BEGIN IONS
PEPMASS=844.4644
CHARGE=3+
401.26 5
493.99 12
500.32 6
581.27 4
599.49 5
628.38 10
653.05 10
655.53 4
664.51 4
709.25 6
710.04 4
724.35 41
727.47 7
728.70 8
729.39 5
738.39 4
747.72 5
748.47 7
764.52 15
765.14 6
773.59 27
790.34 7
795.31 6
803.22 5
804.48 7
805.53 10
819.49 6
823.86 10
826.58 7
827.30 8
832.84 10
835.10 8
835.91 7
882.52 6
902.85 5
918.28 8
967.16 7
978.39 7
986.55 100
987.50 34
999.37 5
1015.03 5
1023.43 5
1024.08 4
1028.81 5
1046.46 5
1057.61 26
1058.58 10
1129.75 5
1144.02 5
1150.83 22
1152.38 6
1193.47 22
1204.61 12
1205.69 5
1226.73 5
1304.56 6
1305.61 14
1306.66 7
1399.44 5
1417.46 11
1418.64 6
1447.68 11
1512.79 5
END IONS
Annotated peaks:
790.34 → y7
986.55 → y9 +PV
493.99 → y9(2+)
1057.61 → y10 +A
1204.61 → y11 +F
1305.61 → y12 +T
967.16 → y18(2+)
1152.38 → y22(2+)
727.47 → b7
1226.73 → b12
664.51 → b13(2+) +T
773.59 → b15(2+) +FA
1193.47 → b23(2+)
805.53 → y23-H2O(3+)
581.27 → b6-H2O
764.52 → b15-H2O(2+)
987.50 → y9 isotope
1058.58 → y10 isotope
1205.69 → y11 isotope
1306.66 → y12 isotope
Shortlist:
1. VETGVLKPGM(+15.99)VVTFAPVNVTTEVK (more likely than not)
2. VETGVLKP(+15.99)GMVVTFAPVNVTTEVK (less likely)

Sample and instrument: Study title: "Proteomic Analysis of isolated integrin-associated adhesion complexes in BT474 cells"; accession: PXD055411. The sample was taken from Homo sapiens. Conditions of this sample: strain: BT474; material: isolated integrin-associated adhesion complexes. Mass spectrometer used: LTQ FT. The fragment scans are low resolution (about ±0.5 m/z).